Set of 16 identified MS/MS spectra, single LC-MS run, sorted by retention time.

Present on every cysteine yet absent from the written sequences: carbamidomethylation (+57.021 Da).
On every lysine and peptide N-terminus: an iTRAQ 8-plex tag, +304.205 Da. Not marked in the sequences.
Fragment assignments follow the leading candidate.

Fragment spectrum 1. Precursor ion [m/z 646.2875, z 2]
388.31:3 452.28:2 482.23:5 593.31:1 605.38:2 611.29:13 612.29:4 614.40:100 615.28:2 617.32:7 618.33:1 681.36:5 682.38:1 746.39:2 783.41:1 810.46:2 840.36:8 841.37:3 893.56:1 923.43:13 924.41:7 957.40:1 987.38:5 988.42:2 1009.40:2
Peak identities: 482.23 = y3 +FCR, 611.29 = y4 +E, 840.36 = y7 +GGD, 452.28 = b1 +M[+15.9949], 681.36 = b4 +GGD, 810.46 = b5 +E, 593.31 = y4-H2O, 612.29 = y4 iso1, 682.38 = b4 iso1, 841.37 = y7 iso1
Sequences that fit: {"M[+15.9949]GGDEFCR": 0.99}
Mods: oxidation on M1; Monoisotopic mass: 1290.5640 Da; Precursor error: -2.7 ppm

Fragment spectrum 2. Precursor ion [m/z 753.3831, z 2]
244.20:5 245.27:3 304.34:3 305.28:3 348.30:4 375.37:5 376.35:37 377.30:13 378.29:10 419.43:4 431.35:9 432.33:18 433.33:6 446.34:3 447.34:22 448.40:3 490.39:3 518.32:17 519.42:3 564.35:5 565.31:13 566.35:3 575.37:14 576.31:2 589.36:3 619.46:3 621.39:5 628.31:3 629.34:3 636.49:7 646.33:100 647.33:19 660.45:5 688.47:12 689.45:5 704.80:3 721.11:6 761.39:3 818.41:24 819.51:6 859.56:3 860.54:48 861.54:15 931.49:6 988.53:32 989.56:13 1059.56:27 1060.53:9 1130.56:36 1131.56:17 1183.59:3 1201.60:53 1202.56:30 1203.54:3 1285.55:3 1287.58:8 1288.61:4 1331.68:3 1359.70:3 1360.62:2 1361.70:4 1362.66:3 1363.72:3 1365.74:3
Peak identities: 304.34 = y2 +ER, 589.36 = y7, 646.33 = y8 +G, 761.39 = y9 +D, 818.41 = y10 +G, 931.49 = y11 +L, 988.53 = y12 +G, 1059.56 = y13 +A, 1130.56 = y14 +A, 376.35 = b1 +A, 447.34 = b2 +A, 518.32 = b3 +A, 575.37 = b4 +G, 688.47 = b5 +L, 860.54 = b7 +GD, 1331.68 = b14, 628.31 = y8-H2O, 629.34 = y8-NH3, 348.30 = a1, 419.43 = a2, 490.39 = a3, 660.45 = a5, 377.30 = b1 iso1, 448.40 = b2 iso1, 519.42 = b3 iso1, 576.31 = b4 iso1, 647.33 = y8 iso1, 689.45 = b5 iso1, 819.51 = y10 iso1, 861.54 = b7 iso1, 989.56 = y12 iso1, 1060.53 = y13 iso1, 1131.56 = y14 iso1
Sequences that fit: {"AAAGLGDGGGGGGER": 0.99}
Mods: only the fixed ones; Monoisotopic mass: 1504.7537 Da; Precursor error: -1.4 ppm; From protein: RUN and FYVE domain-containing protein 1 (Rufy1, F1LR42)

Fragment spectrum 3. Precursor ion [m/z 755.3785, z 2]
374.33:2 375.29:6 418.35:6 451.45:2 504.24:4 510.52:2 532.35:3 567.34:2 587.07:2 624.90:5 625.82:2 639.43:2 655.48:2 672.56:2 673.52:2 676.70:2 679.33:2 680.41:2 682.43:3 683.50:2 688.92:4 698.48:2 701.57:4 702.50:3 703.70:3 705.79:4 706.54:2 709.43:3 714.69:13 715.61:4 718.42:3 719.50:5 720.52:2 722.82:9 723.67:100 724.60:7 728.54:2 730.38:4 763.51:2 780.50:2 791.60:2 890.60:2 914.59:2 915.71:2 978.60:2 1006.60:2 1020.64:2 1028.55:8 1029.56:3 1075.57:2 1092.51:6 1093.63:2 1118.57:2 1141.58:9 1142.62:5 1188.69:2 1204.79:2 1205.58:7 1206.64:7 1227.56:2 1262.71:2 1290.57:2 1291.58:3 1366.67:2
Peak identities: 375.29 = y3 +AER, 504.24 = y4 +E, 730.38 = y6 +PE, 1092.51 = y9 +NM[+15.9949]T, 418.35 = b1 +L, 532.35 = b2 +N, 780.50 = b4 +M[+15.9949]T, 1006.60 = b6 +PE, 1206.64 = b8 +EA, 1093.63 = y9 iso1
Sequences that fit: {"LNM[+15.9949]TPEEAER": 0.90}
Mods: oxidation on M3; Monoisotopic mass: 1508.7448 Da; Precursor error: -1.5 ppm

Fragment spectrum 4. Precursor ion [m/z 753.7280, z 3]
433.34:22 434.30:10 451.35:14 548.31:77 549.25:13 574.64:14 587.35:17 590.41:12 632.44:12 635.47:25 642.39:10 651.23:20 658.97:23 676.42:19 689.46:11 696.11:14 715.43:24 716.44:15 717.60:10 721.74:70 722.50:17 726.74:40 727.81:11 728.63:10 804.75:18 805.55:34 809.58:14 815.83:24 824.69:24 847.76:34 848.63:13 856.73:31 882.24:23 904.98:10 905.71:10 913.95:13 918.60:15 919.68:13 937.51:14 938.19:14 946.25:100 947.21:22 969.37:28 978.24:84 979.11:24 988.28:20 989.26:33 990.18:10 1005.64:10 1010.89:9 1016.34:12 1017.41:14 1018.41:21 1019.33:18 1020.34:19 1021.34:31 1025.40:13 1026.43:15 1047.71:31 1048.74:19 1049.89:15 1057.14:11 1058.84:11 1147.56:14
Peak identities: 451.35 = y3 +M[+15.9949]ER, 651.23 = y5 +TV, 856.73 = y11²⁺, 913.95 = y12²⁺ +D, 433.34 = b1 +Q, 548.31 = b2 +D, 676.42 = b3 +Q, 805.55 = b4 +E, 918.60 = b5 +L, 1047.71 = b6 +E, 904.98 = b10²⁺ or y12-H2O²⁺, 549.25 = b2 iso1, 1048.74 = b6 iso1
Sequences that fit: {"QDQELEKETVM[+15.9949]ER": 0.99}
Mods: oxidation on M11; Monoisotopic mass: 2258.1674 Da; Precursor error: -2.3 ppm; From protein: ATP-binding cassette sub-family C member 8 (Abcc8, Q09429)

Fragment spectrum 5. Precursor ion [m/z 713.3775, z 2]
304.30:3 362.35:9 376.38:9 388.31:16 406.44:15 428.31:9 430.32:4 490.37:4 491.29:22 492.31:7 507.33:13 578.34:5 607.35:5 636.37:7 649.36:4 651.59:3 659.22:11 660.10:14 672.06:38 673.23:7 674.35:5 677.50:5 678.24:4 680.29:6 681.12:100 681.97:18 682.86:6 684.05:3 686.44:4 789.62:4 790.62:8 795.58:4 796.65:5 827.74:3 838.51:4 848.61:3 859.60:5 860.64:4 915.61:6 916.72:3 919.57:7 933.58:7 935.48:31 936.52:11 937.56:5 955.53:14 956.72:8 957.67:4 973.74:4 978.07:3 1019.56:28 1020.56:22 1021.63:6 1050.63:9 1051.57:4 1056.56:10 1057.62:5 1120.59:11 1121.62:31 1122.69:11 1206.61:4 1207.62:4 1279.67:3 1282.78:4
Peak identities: 507.33 = y5, 636.37 = y6 +E, 848.61 = y8 +LV, 935.48 = y9 +S, 1050.63 = y10 +D, 376.38 = b1 +A, 491.29 = b2 +D, 578.34 = b3 +S, 790.62 = b5 +LV, 919.57 = b6 +E, 490.37 = y5-NH3, 492.31 = b2 iso1, 936.52 = y9 iso1, 1051.57 = y10 iso1
Sequences that fit: {"ADSLVEGTSSR": 0.90}
Mods: only the fixed ones; Monoisotopic mass: 1424.7414 Da; Precursor error: -0.7 ppm; From protein: Cap-specific mRNA (nucleoside-2'-O-)-methyltransferase 1 (Cmtr1, Q5U2Z5)

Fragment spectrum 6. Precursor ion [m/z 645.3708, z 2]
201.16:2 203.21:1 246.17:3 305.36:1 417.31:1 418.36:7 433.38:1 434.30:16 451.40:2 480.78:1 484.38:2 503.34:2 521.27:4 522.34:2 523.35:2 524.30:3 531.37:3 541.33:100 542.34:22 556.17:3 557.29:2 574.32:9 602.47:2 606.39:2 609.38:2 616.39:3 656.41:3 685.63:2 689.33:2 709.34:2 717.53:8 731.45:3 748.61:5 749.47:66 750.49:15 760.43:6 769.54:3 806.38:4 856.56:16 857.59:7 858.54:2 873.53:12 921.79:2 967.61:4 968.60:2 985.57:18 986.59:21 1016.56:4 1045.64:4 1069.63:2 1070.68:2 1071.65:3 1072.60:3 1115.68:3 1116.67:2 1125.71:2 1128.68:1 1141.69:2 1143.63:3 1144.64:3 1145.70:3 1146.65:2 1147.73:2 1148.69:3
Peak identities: 541.33 = y5, 656.41 = y6 +D, 769.54 = y7 +L, 856.56 = y8 +S, 434.30 = b1 +E, 521.27 = b2 +S, 749.47 = b4 +LD, 806.38 = b5 +G, 1016.56 = b7 +PI, 1115.68 = b8 +V, 523.35 = y5-H2O, 524.30 = y5-NH3, 503.34 = b2-H2O, 616.39 = b3-H2O, 731.45 = b4-H2O, 606.39 = a3, 522.34 = b2 iso1, 542.34 = y5 iso1, 750.49 = b4 iso1, 857.59 = y8 iso1, 1116.67 = b8 iso1
Sequences that fit: {"ESLDGPIVR": 0.99}
Mods: only the fixed ones; Monoisotopic mass: 1288.7294 Da; Precursor error: -1.8 ppm

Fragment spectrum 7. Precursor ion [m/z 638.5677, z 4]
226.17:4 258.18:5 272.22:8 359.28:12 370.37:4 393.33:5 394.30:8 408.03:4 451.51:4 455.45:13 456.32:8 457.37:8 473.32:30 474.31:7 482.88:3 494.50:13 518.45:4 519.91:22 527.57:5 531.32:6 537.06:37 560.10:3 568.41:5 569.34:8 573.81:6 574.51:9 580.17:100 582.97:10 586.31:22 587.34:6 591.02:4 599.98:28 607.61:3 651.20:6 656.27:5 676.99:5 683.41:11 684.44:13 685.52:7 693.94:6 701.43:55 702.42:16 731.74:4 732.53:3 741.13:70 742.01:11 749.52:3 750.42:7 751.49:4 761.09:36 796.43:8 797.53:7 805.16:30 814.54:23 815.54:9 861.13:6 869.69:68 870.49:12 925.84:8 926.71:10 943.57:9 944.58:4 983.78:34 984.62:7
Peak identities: 272.22 = y2 +PR, 359.28 = y3 +S, 473.32 = y4 +N, 586.31 = y5 +L, 701.43 = y6 +D, 814.54 = y7 +L, 943.57 = y8 +E, 370.37 = b3²⁺ +YRD, 455.45 = b5²⁺ +VA, 519.91 = b6²⁺ +E, 599.98 = b7²⁺ +C, 676.99 = b9²⁺ +GP, 741.13 = b10²⁺ +Q, 805.16 = b11²⁺ +Q, 869.69 = b12²⁺ +E, 983.78 = b14²⁺ +LD, 568.41 = y5-H2O, 569.34 = y5-NH3, 683.41 = y6-H2O, 684.44 = y6-NH3, 474.31 = y4 iso1, 587.34 = y5 iso1, 685.52 = y6-NH3 iso1, 702.42 = y6 iso1, 815.54 = y7 iso1, 944.58 = y8 iso1
Sequences that fit: {"YRDVAECGPQQELDLNSPR": 0.99}
Mods: only the fixed ones; Monoisotopic mass: 2550.2440 Da; Precursor error: -0.9 ppm

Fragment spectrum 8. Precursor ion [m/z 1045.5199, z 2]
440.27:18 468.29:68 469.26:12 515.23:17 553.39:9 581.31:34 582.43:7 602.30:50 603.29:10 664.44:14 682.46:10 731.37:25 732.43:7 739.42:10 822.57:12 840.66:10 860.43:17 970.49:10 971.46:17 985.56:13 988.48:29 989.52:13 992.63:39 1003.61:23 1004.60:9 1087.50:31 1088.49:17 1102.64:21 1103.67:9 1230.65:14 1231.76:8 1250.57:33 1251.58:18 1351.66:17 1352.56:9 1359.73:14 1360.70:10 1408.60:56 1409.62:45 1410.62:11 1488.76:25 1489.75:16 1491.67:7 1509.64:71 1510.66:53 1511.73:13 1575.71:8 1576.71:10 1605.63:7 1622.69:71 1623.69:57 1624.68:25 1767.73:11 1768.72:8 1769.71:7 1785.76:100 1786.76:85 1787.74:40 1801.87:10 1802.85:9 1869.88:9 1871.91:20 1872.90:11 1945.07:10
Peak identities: 515.23 = y5, 602.30 = y6 +S, 731.37 = y7 +E, 860.43 = y8 +E, 988.48 = y9 +Q, 1087.50 = y10 +V, 1250.57 = y11 +Y, 1351.66 = y12 +T, 1408.60 = y13 +G, 1509.64 = y14 +T, 1622.69 = y15 +L, 468.29 = b1 +Y, 581.31 = b2 +L, 682.46 = b3 +T, 739.42 = b4 +G, 840.66 = b5 +T, 1003.61 = b6 +Y, 1102.64 = b7 +V, 1230.65 = b8 +Q, 1359.73 = b9 +E, 1488.76 = b10 +E, 1575.71 = b11 +S, 1801.87 = b13 +PE, 970.49 = y9-H2O, 971.46 = y9-NH3, 1491.67 = y14-H2O, 1605.63 = y15-NH3, 664.44 = b3-H2O, 822.57 = b5-H2O, 985.56 = b6-H2O, 440.27 = a1, 553.39 = a2, 469.26 = b1 iso1, 582.43 = b2 iso1, 603.29 = y6 iso1, 732.43 = y7 iso1, 989.52 = y9 iso1, 1004.60 = b6 iso1, 1088.49 = y10 iso1, 1103.67 = b7 iso1, 1231.76 = b8 iso1, 1251.58 = y11 iso1, 1352.56 = y12 iso1, 1360.70 = b9 iso1, 1409.62 = y13 iso1, 1489.75 = b10 iso1, 1510.66 = y14 iso1, 1623.69 = y15 iso1, 1802.85 = b13 iso1
Sequences that fit: {"YLTGTYVQEESPEGGR": 0.99}
Mods: only the fixed ones; Monoisotopic mass: 2089.0271 Da; Precursor error: -0.9 ppm

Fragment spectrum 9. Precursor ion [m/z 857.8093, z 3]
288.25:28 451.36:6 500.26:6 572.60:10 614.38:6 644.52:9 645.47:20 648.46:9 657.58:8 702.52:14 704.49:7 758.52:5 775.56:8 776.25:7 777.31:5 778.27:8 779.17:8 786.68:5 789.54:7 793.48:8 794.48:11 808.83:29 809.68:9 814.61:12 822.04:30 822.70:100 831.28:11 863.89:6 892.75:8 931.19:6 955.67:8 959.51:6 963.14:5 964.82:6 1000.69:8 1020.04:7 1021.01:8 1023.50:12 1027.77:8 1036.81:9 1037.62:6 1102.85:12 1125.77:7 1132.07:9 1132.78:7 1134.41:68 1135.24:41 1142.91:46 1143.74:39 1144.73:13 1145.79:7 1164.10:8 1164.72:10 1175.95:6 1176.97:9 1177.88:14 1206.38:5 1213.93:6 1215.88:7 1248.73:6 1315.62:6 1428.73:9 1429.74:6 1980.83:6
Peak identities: 288.25 = y2 +LR, 500.26 = y4 +PD, 614.38 = y5 +N, 572.60 = y7²⁺ +PK, 657.58 = y9²⁺ +GL, 786.68 = y11²⁺ +EE, 964.82 = y14²⁺ +NLE, 644.52 = b3 +PLE, 758.52 = b4 +N, 1000.69 = b6 +LE, 1315.62 = b9 +EEG, 1428.73 = b10 +L, 1036.81 = b13²⁺ +PKN, 1142.91 = b15²⁺ +PD, 1125.77 = y7-H2O, 648.46 = y9-H2O²⁺, 955.67 = y14-H2O²⁺, 1020.04 = y15-H2O²⁺, 1027.77 = b13-H2O²⁺, 1429.74 = b10 iso1
Sequences that fit: {"PLENLEEEGLPKNPDLR": 0.99}
Mods: only the fixed ones; Monoisotopic mass: 2570.4165 Da; Precursor error: -4.1 ppm; From protein: 26S proteasome non-ATPase regulatory subunit 6 (Psmd6, Q6PCT9)

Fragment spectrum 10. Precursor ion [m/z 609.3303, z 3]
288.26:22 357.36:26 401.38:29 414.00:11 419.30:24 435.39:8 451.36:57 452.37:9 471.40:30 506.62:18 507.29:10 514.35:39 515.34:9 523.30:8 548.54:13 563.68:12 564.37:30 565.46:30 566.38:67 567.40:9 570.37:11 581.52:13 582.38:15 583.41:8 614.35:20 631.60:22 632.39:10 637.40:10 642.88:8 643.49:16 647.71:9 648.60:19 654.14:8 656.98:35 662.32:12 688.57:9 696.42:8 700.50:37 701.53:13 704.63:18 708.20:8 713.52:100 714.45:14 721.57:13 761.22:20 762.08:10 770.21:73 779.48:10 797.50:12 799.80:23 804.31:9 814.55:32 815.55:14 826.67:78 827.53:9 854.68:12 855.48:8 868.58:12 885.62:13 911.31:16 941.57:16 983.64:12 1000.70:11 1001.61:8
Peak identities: 288.26 = y2 +IR, 401.38 = y3 +L, 514.35 = y4 +L, 643.49 = y5 +E, 700.50 = y6 +G, 814.55 = y7 +N, 885.62 = y8 +A, 1000.70 = y9 +D, 419.30 = b1 +N, 566.38 = b2 +F, 941.57 = b5 +M[+15.9949]LD, 656.98 = b9²⁺, 770.21 = b11²⁺ +LL, 826.67 = b12²⁺ +I, 868.58 = y8-NH3, 696.42 = b3-NH3, 704.63 = y12²⁺ or b10-H2O²⁺, 713.52 = b10²⁺ or b3, 515.34 = y4 iso1, 567.40 = b2 iso1, 701.53 = y6 iso1, 815.55 = y7 iso1, 1001.61 = y9 iso1
Sequences that fit: {"NFM[+15.9949]LDANGELLIR": 0.99}
Mods: oxidation on M3; Monoisotopic mass: 1824.9711 Da; Precursor error: -1.1 ppm; From protein: Contactin-1 (Cntn1, Q63198)

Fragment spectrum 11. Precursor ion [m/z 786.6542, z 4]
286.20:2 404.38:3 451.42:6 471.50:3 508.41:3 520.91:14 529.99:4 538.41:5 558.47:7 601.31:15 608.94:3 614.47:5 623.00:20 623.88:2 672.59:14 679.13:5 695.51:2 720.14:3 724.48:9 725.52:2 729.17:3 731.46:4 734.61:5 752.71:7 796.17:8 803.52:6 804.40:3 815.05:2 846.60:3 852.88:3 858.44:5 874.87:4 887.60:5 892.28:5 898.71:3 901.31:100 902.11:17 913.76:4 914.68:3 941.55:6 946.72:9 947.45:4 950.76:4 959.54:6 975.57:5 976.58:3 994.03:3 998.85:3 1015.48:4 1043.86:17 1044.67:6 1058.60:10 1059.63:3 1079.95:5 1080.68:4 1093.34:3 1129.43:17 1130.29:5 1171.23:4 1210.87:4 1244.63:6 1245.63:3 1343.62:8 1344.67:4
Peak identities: 451.42 = y1 +K, 538.41 = y2 +S, 724.48 = y4 +GE, 887.60 = y5 +Y, 796.17 = y11²⁺, 901.31 = y13²⁺ +PI, 601.31 = y13³⁺, 950.76 = y14²⁺ +V, 1043.86 = y16²⁺ +GE, 1093.34 = y17²⁺ +V, 695.51 = b3 +QM[+15.9949]D, 858.44 = b4 +Y, 959.54 = b5 +T, 1058.60 = b6 +V, 1244.63 = b8 +GE, 623.00 = b8²⁺, 1343.62 = b9 +V, 672.59 = b9²⁺, 1129.43 = b17²⁺, 1210.87 = b18²⁺ +Y, 725.52 = y4 iso1, 1059.63 = b6 iso1, 1245.63 = b8 iso1, 1344.67 = b9 iso1
Sequences that fit: {"QM[+15.9949]DYTVGEVPISFVDRVYGESK": 0.90}
Mods: oxidation on M2; Monoisotopic mass: 3142.6106 Da; Precursor error: -7.3 ppm

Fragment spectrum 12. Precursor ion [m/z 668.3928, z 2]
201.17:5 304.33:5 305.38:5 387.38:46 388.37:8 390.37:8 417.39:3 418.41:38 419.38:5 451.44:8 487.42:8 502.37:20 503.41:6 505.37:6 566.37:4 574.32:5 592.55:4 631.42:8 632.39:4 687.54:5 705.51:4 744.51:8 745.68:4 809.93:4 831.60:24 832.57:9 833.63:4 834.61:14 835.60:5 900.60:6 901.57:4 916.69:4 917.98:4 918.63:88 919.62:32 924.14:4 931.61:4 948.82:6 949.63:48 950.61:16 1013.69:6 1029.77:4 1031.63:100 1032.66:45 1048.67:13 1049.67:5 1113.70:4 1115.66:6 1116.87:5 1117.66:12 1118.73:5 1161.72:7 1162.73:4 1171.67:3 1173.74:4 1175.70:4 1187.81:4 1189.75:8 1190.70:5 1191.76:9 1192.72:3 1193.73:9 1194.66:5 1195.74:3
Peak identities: 387.38 = y3 +VLR, 502.37 = y4 +D, 631.42 = y5 +E, 744.51 = y6 +L, 831.60 = y7 +S, 918.63 = y8 +S, 418.41 = b1 +L, 505.37 = b2 +S, 592.55 = b3 +S, 705.51 = b4 +L, 834.61 = b5 +E, 949.63 = b6 +D, 1048.67 = b7 +V, 1161.72 = b8 +L, 900.60 = y8-H2O, 487.42 = b2-H2O, 687.54 = b4-H2O, 931.61 = b6-H2O, 390.37 = a1, 388.37 = y3 iso1, 419.38 = b1 iso1, 503.41 = y4 iso1, 632.39 = y5 iso1, 745.68 = y6 iso1, 832.57 = y7 iso1, 835.60 = b5 iso1, 919.62 = y8 iso1, 950.61 = b6 iso1, 1049.67 = b7 iso1, 1162.73 = b8 iso1
Sequences that fit: {"LSSLEDVLR": 0.99}
Mods: only the fixed ones; Monoisotopic mass: 1334.7712 Da; Precursor error: -0.1 ppm; From protein: Sad1 and UNC84 domain containing 1 (Sun1, A0A8I6A5F2)

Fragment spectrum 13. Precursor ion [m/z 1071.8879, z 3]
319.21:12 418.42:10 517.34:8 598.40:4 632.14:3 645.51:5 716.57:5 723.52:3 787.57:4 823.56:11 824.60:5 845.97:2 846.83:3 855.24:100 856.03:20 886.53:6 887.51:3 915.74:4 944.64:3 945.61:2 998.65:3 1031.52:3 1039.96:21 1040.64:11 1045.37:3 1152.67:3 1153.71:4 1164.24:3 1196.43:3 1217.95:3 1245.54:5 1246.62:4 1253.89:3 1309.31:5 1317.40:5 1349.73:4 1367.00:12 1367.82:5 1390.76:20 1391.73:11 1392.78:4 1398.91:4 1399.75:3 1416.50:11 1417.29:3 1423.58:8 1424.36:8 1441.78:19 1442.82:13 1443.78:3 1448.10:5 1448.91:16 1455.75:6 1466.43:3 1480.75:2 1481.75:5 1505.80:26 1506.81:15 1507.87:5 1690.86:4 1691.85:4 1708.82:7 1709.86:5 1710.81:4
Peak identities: 319.21 = y3 +GSR, 823.56 = y7, 1708.82 = y15, 855.24 = y15²⁺, 1398.91 = y25²⁺, 418.42 = b1 +L, 517.34 = b2 +V, 645.51 = b3 +Q, 716.57 = b4 +A, 787.57 = b5 +A, 915.74 = b6 +Q, 1505.80 = b11, 1196.43 = b19²⁺, 1690.86 = y15-H2O, 845.97 = y15-H2O²⁺, 1390.76 = b10 or b22²⁺, 824.60 = y7 iso1, 1506.81 = b11 iso1, 1691.85 = y15-H2O iso1, 1709.86 = y15 iso1
Sequences that fit: {"LVQAAQM[+15.9949]LQSDPYSVPARDYLIDGSR": 0.90}
Mods: oxidation on M7; Monoisotopic mass: 3212.6443 Da; Precursor error: -0.7 ppm; From protein: Vinculin (Vcl, P85972)

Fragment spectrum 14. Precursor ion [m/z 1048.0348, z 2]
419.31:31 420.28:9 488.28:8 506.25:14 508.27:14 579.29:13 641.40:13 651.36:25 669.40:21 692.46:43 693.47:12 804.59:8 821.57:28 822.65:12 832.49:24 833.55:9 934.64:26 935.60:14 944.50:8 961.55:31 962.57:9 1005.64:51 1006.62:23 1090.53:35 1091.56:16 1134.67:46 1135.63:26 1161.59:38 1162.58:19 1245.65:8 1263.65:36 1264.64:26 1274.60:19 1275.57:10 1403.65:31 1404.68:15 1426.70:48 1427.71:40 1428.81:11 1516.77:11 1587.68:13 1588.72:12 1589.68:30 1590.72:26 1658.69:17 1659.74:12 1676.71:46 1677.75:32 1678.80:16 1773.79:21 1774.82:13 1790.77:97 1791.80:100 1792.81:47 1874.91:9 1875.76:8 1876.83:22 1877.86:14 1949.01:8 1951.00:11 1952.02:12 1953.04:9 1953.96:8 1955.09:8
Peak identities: 508.27 = y4, 579.29 = y5 +A, 692.46 = y6 +L, 821.57 = y7 +E, 934.64 = y8 +L, 1005.64 = y9 +A, 1134.67 = y10 +E, 1263.65 = y11 +E, 1426.70 = y12 +Y, 1589.68 = y13 +Y, 1676.71 = y14 +S, 419.31 = b1 +N, 506.25 = b2 +S, 669.40 = b3 +Y, 832.49 = b4 +Y, 961.55 = b5 +E, 1090.53 = b6 +E, 1161.59 = b7 +A, 1274.60 = b8 +L, 1403.65 = b9 +E, 1516.77 = b10 +L, 1587.68 = b11 +A, 1245.65 = y11-H2O, 488.28 = b2-H2O, 651.36 = b3-H2O, 944.50 = b5-NH3, 641.40 = a3, 693.47 = y6 iso1, 822.65 = y7 iso1, 833.55 = b4 iso1, 935.60 = y8 iso1, 962.57 = b5 iso1, 1006.62 = y9 iso1, 1091.56 = b6 iso1, 1135.63 = y10 iso1, 1162.58 = b7 iso1, 1264.64 = y11 iso1, 1275.57 = b8 iso1, 1404.68 = b9 iso1, 1427.71 = y12 iso1, 1588.72 = b11 iso1, 1590.72 = y13 iso1, 1677.75 = y14 iso1
Sequences that fit: {"NSYYEEALELAAYVR": 0.99}
Mods: only the fixed ones; Monoisotopic mass: 2094.0576 Da; Precursor error: -1.2 ppm

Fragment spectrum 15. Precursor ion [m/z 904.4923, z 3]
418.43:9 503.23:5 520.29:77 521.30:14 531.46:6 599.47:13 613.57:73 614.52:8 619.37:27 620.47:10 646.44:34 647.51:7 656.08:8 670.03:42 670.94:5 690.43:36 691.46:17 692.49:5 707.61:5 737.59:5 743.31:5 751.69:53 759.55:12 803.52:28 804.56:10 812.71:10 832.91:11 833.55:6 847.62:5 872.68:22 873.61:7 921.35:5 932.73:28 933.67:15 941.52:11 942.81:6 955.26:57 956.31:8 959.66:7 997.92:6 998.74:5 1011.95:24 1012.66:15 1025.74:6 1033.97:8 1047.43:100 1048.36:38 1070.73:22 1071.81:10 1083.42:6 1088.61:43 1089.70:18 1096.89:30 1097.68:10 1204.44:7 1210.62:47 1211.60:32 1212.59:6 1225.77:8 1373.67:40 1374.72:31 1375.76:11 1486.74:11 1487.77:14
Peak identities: 520.29 = y4, 619.37 = y5 +V, 690.43 = y6 +A, 803.52 = y7 +I, 932.73 = y8 +E, 1210.62 = y10 +YD, 1373.67 = y11 +Y, 1486.74 = y12 +L, 812.71 = y13²⁺ +H, 1033.97 = y17²⁺, 418.43 = b1 +L, 531.46 = b2 +L, 646.44 = b3 +D, 759.55 = b4 +I, 872.68 = b5 +L, 959.66 = b6 +S, 1088.61 = b7 +E, 1225.77 = b8 +H, 613.57 = b8²⁺, 670.03 = b9²⁺ +L, 751.69 = b10²⁺ +Y, 832.91 = b11²⁺ +Y, 955.26 = b13²⁺ +DE, 1011.95 = b14²⁺ +I, 1096.89 = b16²⁺ +AV, 503.23 = y4-NH3, 941.52 = b6-H2O, 1070.73 = b7-H2O, 1047.43 = y9 or b15²⁺, 521.30 = y4 iso1, 620.47 = y5 iso1, 647.51 = b3 iso1, 691.46 = y6 iso1, 804.56 = y7 iso1, 873.61 = b5 iso1, 933.67 = y8 iso1, 1071.81 = b7-H2O iso1, 1089.70 = b7 iso1, 1211.60 = y10 iso1, 1374.72 = y11 iso1
Sequences that fit: {"LLDILSEHLYYDEIAVPFTR": 0.99}
Mods: only the fixed ones; Monoisotopic mass: 2710.4525 Da; Precursor error: +1.0 ppm

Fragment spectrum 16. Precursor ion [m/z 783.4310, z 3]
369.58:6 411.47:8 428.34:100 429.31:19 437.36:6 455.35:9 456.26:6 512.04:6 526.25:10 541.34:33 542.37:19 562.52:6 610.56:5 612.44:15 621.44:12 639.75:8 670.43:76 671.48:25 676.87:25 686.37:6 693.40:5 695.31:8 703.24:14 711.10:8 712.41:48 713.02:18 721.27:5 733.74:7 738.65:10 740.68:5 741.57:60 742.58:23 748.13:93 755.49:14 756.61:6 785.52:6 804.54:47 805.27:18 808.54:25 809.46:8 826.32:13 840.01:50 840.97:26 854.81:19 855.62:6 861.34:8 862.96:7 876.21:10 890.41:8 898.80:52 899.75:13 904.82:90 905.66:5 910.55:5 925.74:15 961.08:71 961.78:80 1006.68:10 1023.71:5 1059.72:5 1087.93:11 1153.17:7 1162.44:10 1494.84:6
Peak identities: 428.34 = y4, 541.34 = y5 +I, 670.43 = y6 +E, 741.57 = y7 +A, 854.81 = y8 +L, 925.74 = y9 +A, 686.37 = b3 +FSM[+15.9949], 785.52 = b4 +V, 898.80 = b5 +L, 676.87 = b9²⁺, 712.41 = b10²⁺ +A, 1494.84 = b11 +A, 748.13 = b11²⁺, 804.54 = b12²⁺ +L, 840.01 = b13²⁺ +A, 904.82 = b14²⁺ +E, 961.08 = b15²⁺ +I, 1087.93 = b18²⁺ +PGV, 411.47 = y4-NH3, 429.31 = y4 iso1, 671.48 = y6 iso1, 742.58 = y7 iso1, 855.62 = y8 iso1, 899.75 = b5 iso1
Sequences that fit: {"FSM[+15.9949]VLPEVEAALAEIPGVR": 0.99}
Mods: oxidation on M3; Monoisotopic mass: 2347.2764 Da; Precursor error: -2.2 ppm

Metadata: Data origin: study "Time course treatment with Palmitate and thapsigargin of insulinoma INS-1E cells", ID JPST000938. The sample was prepared from Rattus rattus. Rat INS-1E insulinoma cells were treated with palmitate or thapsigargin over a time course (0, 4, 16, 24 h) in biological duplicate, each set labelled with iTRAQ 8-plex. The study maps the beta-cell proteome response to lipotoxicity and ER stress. Conditions of this sample: material: INS-1E insulinoma cells; strain: INS-1E. The proteins had been digested by trypsin. Acquisition details: instrument LTQ Orbitrap Velos, fragmentation CID. Fragments were measured at unit resolution, so match them within 0.5 m/z.